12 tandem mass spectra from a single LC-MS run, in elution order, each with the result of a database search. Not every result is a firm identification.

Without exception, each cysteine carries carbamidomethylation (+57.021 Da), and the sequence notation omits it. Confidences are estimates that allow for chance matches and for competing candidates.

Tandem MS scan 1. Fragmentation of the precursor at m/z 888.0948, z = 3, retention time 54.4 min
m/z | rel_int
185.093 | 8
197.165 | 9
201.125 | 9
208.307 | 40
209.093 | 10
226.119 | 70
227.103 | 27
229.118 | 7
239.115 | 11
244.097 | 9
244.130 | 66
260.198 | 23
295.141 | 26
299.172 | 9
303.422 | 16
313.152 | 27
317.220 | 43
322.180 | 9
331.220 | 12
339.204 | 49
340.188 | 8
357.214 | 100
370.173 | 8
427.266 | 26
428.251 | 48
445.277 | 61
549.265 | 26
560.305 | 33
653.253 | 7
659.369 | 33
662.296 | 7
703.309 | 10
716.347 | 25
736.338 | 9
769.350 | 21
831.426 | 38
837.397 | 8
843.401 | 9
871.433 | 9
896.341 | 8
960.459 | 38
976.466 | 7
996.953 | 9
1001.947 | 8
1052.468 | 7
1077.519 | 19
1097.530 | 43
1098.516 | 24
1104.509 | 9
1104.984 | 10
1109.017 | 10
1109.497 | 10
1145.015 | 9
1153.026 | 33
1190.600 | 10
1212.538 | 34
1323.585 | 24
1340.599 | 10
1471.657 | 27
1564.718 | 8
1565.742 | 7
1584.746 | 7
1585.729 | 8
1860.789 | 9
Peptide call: KDLPSQGSYTLMQDHEGDVDQGLK isolated at M+1
Confidence: 0.99
Next best: none
Matched intensity: 81%; Species: Felis catus
Peak identities: 185.09 -> int. PS; 201.13 -> int. DL-CO; 226.12 -> b2-H2O+; 227.10 -> b2-NH3+; 229.12 -> int. DL; 244.13 -> b2+; 260.20 -> y2+; 295.14 -> int. PSQ-H2O; 299.17 -> int. QGL; 313.15 -> int. PSQ; 317.22 -> y3+; 339.20 -> b3-H2O+; 340.19 -> b3-NH3+; 357.21 -> b3+; 370.17 -> int. PSQG; 427.27 -> y4-H2O+; 428.25 -> y4-NH3+; 445.28 -> y4+; 549.27 -> y10++; 560.31 -> y5+; 659.37 -> y6+; 662.30 -> y12-NH3++; 716.35 -> b13-H2O++; 736.34 -> y13++; 831.43 -> y8+; 843.40 -> y15++; 960.46 -> y9+; 976.47 -> b9+; 996.95 -> y18++; 1001.95 -> b18++; 1052.47 -> y19-NH3++; 1077.52 -> b10+; 1097.53 -> y10+; 1104.51 -> y20++; 1153.03 -> y21++; 1190.60 -> b11+; 1212.54 -> y11+; 1323.59 -> y12-NH3+; 1340.60 -> y12+; 1471.66 -> y13+; 1564.72 -> b14+; 1584.75 -> y14+

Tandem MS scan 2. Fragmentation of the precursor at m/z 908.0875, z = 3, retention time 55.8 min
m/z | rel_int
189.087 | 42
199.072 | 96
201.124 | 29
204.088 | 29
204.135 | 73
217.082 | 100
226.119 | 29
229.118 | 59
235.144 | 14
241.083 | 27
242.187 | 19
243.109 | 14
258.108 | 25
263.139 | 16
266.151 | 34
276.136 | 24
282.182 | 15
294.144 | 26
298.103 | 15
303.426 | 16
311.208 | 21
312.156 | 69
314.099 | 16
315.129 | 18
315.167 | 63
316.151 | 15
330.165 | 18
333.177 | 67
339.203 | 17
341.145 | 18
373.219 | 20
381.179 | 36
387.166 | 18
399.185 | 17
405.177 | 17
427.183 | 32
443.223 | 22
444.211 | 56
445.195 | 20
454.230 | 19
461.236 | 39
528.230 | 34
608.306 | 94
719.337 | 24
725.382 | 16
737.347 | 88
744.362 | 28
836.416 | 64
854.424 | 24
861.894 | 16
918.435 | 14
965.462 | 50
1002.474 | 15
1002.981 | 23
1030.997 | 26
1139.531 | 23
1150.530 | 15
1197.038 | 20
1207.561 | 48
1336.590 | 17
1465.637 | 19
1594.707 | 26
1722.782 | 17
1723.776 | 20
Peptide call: ESLDTDGPALKEEEGGQEVEFQEGK isolated at M+1
Confidence: 0.99
Next best: none
Matched intensity: 80%; Species: Felis catus
Peak identities: 189.09 -> a2+; 199.07 -> b2-H2O+; 201.12 -> int. SL; 204.14 -> y2+; 217.08 -> b2+; 226.12 -> int. GPA; 229.12 -> int. LD; 242.19 -> int. LK; 243.11 -> int. GGQ; 258.11 -> int. QE; 276.14 -> int. FQ; 282.18 -> int. PAL; 312.16 -> b3-H2O+; 315.13 -> int. GQE; 315.17 -> y3-H2O+; 316.15 -> y3-NH3+; 330.17 -> b3+; 333.18 -> y3+; 339.20 -> int. GPAL; 341.15 -> int. DGPA; 387.17 -> int. EFQ-H2O; 405.18 -> int. EFQ; 427.18 -> b4-H2O+; 443.22 -> y4-H2O+; 444.21 -> y4-NH3+; 445.20 -> b4+; 461.24 -> y4+; 528.23 -> b5-H2O+; 608.31 -> y5+; 719.34 -> y6-H2O+; 737.35 -> y6+; 836.42 -> y7+; 861.89 -> y15++; 918.44 -> y16++; 965.46 -> y8+; 1002.47 -> y18++; 1002.98 -> y18++ isotope; 1031.00 -> y19++; 1150.53 -> y10+; 1207.56 -> y11+; 1336.59 -> y12+; 1465.64 -> y13+; 1594.71 -> y14+; 1722.78 -> y15+; 1723.78 -> y15+ isotope

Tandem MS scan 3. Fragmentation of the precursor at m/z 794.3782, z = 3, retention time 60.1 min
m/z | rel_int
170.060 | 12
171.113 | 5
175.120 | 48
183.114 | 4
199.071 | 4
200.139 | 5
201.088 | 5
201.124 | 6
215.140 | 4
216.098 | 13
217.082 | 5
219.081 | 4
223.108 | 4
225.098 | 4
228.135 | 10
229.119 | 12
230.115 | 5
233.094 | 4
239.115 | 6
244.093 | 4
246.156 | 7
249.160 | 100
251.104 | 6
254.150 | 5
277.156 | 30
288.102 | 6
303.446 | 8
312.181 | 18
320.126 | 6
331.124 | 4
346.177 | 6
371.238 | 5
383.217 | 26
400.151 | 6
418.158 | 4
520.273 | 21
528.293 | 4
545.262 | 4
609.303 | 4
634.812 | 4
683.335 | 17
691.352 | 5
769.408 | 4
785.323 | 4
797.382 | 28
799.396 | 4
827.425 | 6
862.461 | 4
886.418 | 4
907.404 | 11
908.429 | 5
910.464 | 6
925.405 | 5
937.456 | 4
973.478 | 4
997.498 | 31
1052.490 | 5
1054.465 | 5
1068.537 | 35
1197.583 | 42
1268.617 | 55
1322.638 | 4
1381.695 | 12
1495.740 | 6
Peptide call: LYSSMSDTNLAEASLNYHAHR isolated at M+1
Confidence: 0.95
Next best: none
Matched intensity: 77%; Species: Felis catus
Peak identities: 175.12 -> y1+; 183.11 -> int. SL-H2O; 199.07 -> int. DT-H2O; 200.14 -> int. NL-CO; 201.09 -> int. AE; 201.12 -> int. SL; 216.10 -> int. TN; 217.08 -> int. DT; 219.08 -> int. SM; 223.11 -> int. YS-CO; 228.14 -> int. NL; 233.09 -> int. YS-H2O; 249.16 -> a2+; 251.10 -> int. YS; 277.16 -> b2+; 312.18 -> y2+; 331.12 -> int. DTN; 346.18 -> b3-H2O+; 383.22 -> y3+; 418.16 -> int. SDTN; 520.27 -> y4+; 634.81 -> y11++; 683.34 -> y5+; 691.35 -> y12++; 797.38 -> y6+; 910.46 -> y7+; 997.50 -> y8+; 1052.49 -> y19++; 1068.54 -> y9+; 1197.58 -> y10+; 1268.62 -> y11+; 1381.70 -> y12+; 1495.74 -> y13+

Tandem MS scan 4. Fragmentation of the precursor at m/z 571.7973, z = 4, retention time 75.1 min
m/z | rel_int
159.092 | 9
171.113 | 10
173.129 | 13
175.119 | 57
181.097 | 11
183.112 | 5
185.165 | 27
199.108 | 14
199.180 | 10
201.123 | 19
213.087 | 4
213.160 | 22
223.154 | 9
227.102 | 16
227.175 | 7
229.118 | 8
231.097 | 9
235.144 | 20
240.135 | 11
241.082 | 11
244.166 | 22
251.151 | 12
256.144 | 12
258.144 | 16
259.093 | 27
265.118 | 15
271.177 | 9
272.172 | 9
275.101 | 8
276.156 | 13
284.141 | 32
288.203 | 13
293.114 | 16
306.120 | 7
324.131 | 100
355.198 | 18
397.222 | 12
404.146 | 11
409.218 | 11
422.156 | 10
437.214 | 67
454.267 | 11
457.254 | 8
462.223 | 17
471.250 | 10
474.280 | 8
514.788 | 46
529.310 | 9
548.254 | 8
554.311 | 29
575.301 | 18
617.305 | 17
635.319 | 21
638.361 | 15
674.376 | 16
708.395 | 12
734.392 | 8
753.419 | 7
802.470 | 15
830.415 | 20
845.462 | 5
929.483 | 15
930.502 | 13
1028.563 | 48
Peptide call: DAHIPTVEEYVPEKVLGEEK isolated at M+2
Confidence: 0.99
Next best: none
Matched intensity: 43%; Species: Felis catus
Peak identities: 258.14 -> y2-H2O+; 276.16 -> y2+; 306.12 -> b3-H2O+; 324.13 -> b3+; 355.20 -> int. PEK; 404.15 -> int. EEY-H2O; 409.22 -> a4+; 422.16 -> int. EEY; 437.21 -> b4+; 454.27 -> int. VPEK; 457.25 -> y8-H2O++; 462.22 -> y4+; 514.79 -> y9++; 575.30 -> y5+; 617.31 -> b6-H2O+; 635.32 -> b6+; 674.38 -> y6+; 734.39 -> b7+; 802.47 -> y7+; 1028.56 -> y9+

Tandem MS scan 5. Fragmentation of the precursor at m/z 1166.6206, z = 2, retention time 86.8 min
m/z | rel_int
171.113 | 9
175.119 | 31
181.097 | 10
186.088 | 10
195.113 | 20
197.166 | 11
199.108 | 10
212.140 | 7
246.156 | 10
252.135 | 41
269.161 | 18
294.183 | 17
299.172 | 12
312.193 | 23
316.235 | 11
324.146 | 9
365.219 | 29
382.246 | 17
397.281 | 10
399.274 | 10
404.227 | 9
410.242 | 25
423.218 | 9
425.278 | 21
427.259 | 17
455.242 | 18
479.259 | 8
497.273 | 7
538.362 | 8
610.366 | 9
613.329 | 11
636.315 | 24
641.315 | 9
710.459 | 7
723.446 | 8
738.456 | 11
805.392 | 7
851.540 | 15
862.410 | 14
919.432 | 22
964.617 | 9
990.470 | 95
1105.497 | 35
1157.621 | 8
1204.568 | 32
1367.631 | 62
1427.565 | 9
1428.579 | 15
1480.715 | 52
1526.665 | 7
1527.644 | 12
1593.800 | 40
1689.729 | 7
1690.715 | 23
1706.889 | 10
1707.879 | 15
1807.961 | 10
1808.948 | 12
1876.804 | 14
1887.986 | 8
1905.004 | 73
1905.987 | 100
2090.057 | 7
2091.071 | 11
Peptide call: KIGQPTLLLYVDAGPETMTQR isolated at M+1
Confidence: 0.99
Next best: none
Matched intensity: 53%; Species: Felis catus
Peak identities: 171.11 -> int. IG; 175.12 -> y1+; 181.10 -> int. PT-H2O; 186.09 -> int. GQ; 199.11 -> int. PT; 294.18 -> int. PTL-H2O; 299.17 -> int. IGQ; 312.19 -> int. PTL; 404.23 -> y3+; 410.24 -> b4-NH3+; 425.28 -> int. PTLL; 538.36 -> int. PTLLL; 636.32 -> y5+; 710.46 -> a7+; 738.46 -> b7+; 851.54 -> b8+; 862.41 -> y7+; 919.43 -> y8+; 964.62 -> b9+; 990.47 -> y9+; 1105.50 -> y10+; 1157.62 -> parent-NH3++; 1204.57 -> y11+; 1367.63 -> y12+; 1480.72 -> y13+; 1593.80 -> y14+; 1706.89 -> y15+; 1707.88 -> y15+ isotope; 2090.06 -> y19+; 2091.07 -> y19+ isotope

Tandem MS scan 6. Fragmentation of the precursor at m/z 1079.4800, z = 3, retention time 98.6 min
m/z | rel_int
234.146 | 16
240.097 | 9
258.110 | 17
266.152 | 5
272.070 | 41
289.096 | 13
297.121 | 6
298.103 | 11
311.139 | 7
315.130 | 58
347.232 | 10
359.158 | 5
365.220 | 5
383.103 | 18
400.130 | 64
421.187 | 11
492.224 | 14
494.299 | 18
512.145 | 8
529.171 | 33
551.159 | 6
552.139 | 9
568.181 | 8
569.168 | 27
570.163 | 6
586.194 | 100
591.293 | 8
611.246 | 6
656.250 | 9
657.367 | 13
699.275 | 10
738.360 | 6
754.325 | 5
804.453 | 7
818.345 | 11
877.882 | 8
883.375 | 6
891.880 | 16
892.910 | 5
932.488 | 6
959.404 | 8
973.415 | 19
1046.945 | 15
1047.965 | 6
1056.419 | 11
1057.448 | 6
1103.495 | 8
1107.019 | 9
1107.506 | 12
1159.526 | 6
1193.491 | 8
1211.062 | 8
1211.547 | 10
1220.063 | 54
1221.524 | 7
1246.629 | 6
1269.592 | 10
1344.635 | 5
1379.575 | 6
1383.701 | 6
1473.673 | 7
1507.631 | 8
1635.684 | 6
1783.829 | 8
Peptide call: CQQ(-17.03)EGLVPEGGAEDERDHWQQFYFLSK
Confidence: 0.65
Next best: CQ(-17.03)QEGLVPEGGAEDERDHWQQFYFLSK (confidence 0.10)
Same sequence; the site is what is uncertain.
Peak identities for the first candidate: 234.15 -> y2+; 240.10 -> int. QQ(-17.03); 258.11 -> int. GAE; 272.07 -> b2-NH3+; 289.10 -> b2+; 298.10 -> int. Q(-17.03)EG; 311.14 -> int. FY; 315.13 -> int. EGGA; 347.23 -> y3+; 383.10 -> b3-NH3+; 400.13 -> b3+; 494.30 -> y4+; 512.15 -> b4-NH3+; 529.17 -> b4+; 568.18 -> b5-H2O+; 569.17 -> b5-NH3+; 586.19 -> b5+; 657.37 -> y5+; 699.28 -> b6+; 932.49 -> y7+; 1107.02 -> y18++; 1211.06 -> y20-H2O++; 1211.55 -> y20-NH3++; 1220.06 -> y20++; 1246.63 -> y9+; 1269.59 -> y21++; 1383.70 -> y10+; 1783.83 -> y13+

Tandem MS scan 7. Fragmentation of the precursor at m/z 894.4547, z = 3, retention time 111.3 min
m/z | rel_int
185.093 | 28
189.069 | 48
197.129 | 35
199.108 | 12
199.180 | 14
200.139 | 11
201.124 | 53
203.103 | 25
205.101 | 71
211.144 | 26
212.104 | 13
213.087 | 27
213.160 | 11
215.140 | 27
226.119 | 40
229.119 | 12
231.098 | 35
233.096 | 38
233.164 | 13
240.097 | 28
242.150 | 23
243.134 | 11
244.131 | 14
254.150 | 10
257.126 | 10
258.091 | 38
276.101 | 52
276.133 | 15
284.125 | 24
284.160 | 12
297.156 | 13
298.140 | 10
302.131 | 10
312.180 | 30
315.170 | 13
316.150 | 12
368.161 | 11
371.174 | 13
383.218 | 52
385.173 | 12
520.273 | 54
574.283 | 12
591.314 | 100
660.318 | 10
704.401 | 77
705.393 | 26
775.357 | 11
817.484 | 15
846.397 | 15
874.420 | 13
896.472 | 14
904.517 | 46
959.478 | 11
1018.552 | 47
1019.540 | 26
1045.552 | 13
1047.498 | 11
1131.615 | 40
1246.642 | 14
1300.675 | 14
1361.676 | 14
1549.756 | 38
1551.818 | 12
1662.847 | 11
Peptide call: GMSISDLADKLSTDDLNSLIAHAHR isolated at M+1
Confidence: 0.99
Next best: none
Matched intensity: 49%; Species: Felis catus
Peak identities: 189.07 -> b2+; 201.12 -> int. SI; 229.12 -> int. DL; 258.09 -> b3-H2O+; 276.10 -> b3+; 298.14 -> int. ISD-H2O; 312.18 -> y2+; 316.15 -> int. ISD; 371.17 -> b4-H2O+; 383.22 -> y3+; 520.27 -> y4+; 574.28 -> y5-NH3+; 591.31 -> y5+; 660.32 -> b13++; 704.40 -> y6+; 775.36 -> b8+; 817.48 -> y7+; 904.52 -> y8+; 1018.55 -> y9+; 1045.55 -> y19++; 1246.64 -> y11+; 1361.68 -> y12+; 1549.76 -> y14+; 1662.85 -> y15+

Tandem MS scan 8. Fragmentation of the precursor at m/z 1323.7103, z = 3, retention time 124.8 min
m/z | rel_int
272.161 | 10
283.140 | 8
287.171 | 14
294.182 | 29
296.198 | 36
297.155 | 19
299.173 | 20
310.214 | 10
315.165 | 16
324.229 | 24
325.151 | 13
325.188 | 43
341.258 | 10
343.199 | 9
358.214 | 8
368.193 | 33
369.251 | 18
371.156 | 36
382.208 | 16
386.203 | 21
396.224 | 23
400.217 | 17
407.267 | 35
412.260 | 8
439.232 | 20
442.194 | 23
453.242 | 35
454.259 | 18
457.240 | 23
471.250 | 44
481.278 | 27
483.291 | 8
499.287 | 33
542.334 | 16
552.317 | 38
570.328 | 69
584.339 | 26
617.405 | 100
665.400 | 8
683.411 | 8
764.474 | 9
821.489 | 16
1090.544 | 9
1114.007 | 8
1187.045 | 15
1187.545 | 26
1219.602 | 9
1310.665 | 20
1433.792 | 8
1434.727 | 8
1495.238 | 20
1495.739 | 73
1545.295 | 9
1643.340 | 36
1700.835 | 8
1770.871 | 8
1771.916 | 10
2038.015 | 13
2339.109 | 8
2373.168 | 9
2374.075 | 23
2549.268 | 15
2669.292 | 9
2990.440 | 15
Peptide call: AIAISAGVPVVPGTDAPITSLHEAHEFSN(+0.98)TYGFPIIFK isolated at M+1
Confidence: 0.90
Next best: none
Matched intensity: 49%; Species: Felis catus
Peak identities: 272.16 -> int. AIS; 294.18 -> y2+; 296.20 -> int. VPV; 315.17 -> int. SAGV; 324.23 -> int. PII; 325.19 -> int. AGVP; 341.26 -> a4+; 343.20 -> int. AISA; 358.21 -> int. FPI; 369.25 -> b4+; 371.16 -> int. PGTD; 407.27 -> y3+; 439.23 -> int. TSLH; 442.19 -> int. PGTDA; 584.34 -> b7+; 617.41 -> y5+; 665.40 -> b8-H2O+; 683.41 -> b8+; 764.47 -> y6+; 821.49 -> y7+; 1310.67 -> y23++; 1434.73 -> y12+; 1495.74 -> y27++; 1643.34 -> y30++; 1700.84 -> y14+; 2549.27 -> y22+; 2990.44 -> y27+

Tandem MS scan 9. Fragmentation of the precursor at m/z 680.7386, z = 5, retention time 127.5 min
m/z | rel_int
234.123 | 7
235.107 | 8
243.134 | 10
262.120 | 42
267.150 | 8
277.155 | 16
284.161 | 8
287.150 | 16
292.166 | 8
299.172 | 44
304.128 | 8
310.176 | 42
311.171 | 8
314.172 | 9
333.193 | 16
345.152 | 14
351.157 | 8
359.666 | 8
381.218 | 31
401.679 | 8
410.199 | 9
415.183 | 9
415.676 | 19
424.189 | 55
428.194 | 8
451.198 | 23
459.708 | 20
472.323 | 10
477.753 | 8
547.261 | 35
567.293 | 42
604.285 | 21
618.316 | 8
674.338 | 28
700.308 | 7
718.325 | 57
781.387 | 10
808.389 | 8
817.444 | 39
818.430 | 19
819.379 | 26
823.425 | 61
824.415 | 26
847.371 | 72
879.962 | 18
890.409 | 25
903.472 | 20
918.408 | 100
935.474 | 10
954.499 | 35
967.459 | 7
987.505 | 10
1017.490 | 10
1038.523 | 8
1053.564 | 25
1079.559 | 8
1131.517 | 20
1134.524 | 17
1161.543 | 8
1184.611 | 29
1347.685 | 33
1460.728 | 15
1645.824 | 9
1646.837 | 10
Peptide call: FRQDGNEAVGGFFSQIGQLYMVHHLWAYK isolated at M+1
Confidence: 0.98
Next best: none
Matched intensity: 80%; Species: Felis catus
Peak identities: 235.11 -> int. FS; 262.12 -> int. GGF; 277.16 -> int. LY; 287.15 -> b2-NH3+; 292.17 -> y2-H2O+; 299.17 -> int. QIG; 310.18 -> y2+; 351.16 -> b6-NH3++; 359.67 -> b6++; 381.22 -> y3+; 415.18 -> b7-H2O++; 415.68 -> b7-NH3++; 424.19 -> b7++; 451.20 -> b8-NH3++; 459.71 -> b8++; 477.75 -> y7++; 547.26 -> b4+; 567.29 -> y4+; 604.29 -> b5+; 674.34 -> y10++; 700.31 -> b6-H2O+; 718.33 -> b6+; 817.44 -> y6+; 819.38 -> a7+; 823.43 -> y13++; 847.37 -> b7+; 879.96 -> y14++; 890.41 -> a8+; 918.41 -> b8+; 935.47 -> y15-NH3++; 954.50 -> y7+; 987.51 -> y16++; 1017.49 -> b9+; 1053.56 -> y8+; 1131.52 -> b11+; 1184.61 -> y9+; 1347.69 -> y10+; 1645.82 -> y13+; 1646.84 -> y13+ isotope

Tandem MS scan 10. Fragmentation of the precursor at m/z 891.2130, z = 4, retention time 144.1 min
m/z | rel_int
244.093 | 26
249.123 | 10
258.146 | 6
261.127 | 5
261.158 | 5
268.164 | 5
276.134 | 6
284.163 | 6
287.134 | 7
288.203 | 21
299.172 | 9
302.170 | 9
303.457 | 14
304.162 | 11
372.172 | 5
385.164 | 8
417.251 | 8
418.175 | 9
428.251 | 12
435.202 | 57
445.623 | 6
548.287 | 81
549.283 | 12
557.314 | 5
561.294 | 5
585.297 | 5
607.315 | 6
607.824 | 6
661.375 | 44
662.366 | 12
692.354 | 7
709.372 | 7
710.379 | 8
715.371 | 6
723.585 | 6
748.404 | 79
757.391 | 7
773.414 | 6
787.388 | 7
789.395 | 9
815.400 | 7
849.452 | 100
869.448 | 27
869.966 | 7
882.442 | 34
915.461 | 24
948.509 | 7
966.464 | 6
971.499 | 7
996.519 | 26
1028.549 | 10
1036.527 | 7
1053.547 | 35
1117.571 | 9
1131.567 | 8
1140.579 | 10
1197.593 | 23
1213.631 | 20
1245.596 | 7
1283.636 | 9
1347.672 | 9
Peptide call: KLAEHCSGLQGFLIFRSFGGGTGSGFTSLLMER isolated at M+1
Confidence: 0.85
Next best: none
Matched intensity: 58%; Species: Felis catus
Peak identities: 249.12 -> int. FT; 258.15 -> int. SGL; 261.16 -> int. FL; 276.13 -> b7+++; 284.16 -> int. TSL-H2O; 287.13 -> y2-NH3+; 299.17 -> int. GLQ; 302.17 -> int. TSL; 304.16 -> y2+; 418.18 -> y3-NH3+; 435.20 -> y3+; 548.29 -> y4+; 661.38 -> y5+; 748.40 -> y6+; 849.45 -> y7+; 996.52 -> y8+; 1036.53 -> y9-NH3+; 1053.55 -> y9+; 1140.58 -> y10+; 1197.59 -> y11+; 1347.67 -> b26-H2O++

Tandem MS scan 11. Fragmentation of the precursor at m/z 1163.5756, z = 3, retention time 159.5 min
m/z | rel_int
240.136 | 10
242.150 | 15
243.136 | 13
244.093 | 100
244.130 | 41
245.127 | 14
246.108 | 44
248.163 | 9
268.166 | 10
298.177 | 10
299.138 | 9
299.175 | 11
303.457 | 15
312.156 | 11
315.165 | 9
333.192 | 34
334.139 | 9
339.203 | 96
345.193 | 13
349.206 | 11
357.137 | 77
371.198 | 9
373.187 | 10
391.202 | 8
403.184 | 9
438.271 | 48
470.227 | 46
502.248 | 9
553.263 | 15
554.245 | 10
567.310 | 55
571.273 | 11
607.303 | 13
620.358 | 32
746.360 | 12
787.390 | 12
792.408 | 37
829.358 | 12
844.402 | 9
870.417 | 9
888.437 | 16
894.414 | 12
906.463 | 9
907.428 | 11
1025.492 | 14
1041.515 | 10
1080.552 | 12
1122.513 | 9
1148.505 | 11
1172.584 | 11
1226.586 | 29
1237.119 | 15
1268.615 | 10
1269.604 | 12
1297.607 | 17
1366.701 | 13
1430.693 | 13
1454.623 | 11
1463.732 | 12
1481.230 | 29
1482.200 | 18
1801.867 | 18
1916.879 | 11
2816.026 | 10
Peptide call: AATFPLQVLGFEIDALNSVQFSNHTGYPHWK isolated at M+1
Confidence: 0.50
Next best: AATFPLQ(+0.98)VLGFEIDALNSVQFSNHTGYPHWK (confidence 0.25); AATFPLQVLGFEIDALN(+0.98)SVQFSNHTGYPHWK (confidence 0.10)
The extra dalton could be deamidation or an isotope peak.
Species: Felis catus
Peak identities for the first candidate: 244.13 -> b3+; 299.18 -> int. ALN; 315.17 -> int. LNS; 333.19 -> y2+; 334.14 -> int. GFE; 339.20 -> int. PLQ; 373.19 -> b4-H2O+; 391.20 -> b4+; 438.27 -> int. PLQV; 567.31 -> y4+; 787.39 -> y6+; 844.40 -> y14++; 870.42 -> y7-H2O+; 888.44 -> y7+; 1025.49 -> y8+; 1122.51 -> y9-NH3+; 1226.59 -> y10+; 1801.87 -> y15+

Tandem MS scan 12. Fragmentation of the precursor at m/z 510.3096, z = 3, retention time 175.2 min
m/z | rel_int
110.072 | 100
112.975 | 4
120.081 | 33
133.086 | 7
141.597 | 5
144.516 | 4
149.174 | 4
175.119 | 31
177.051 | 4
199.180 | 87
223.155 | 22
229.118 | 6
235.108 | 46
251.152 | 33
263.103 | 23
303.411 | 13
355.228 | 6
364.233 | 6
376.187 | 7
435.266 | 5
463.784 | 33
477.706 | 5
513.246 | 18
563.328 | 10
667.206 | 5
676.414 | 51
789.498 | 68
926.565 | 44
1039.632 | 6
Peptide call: LIDFLHLLQLFR isolated at M+1
Confidence: 0.99
Next best: none
Matched intensity: 92%; Species: Felis catus
Peak identities: 110.07 -> immonium H; 120.08 -> immonium F; 175.12 -> y1+; 199.18 -> a2+; 223.16 -> int. LH-CO; 229.12 -> int. ID; 235.11 -> int. DF-CO; 251.15 -> int. LH; 263.10 -> int. DF; 364.23 -> int. LHL; 376.19 -> int. IDF; 435.27 -> y3+; 463.78 -> y7++; 513.25 -> int. DFLH; 563.33 -> y4+; 676.41 -> y5+; 789.50 -> y6+; 926.57 -> y7+; 1039.63 -> y8+

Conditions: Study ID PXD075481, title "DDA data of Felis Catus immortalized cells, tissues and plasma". Organism(s): Felis catus. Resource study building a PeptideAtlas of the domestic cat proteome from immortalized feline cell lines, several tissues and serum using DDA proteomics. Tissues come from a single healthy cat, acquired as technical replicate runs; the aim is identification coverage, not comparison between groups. Conditions of this sample: material: brain tissue; health: healthy. Proteolytic enzyme: trypsin. For these measurements the instrument was Q Exactive HF and fragmentation was done by HCD.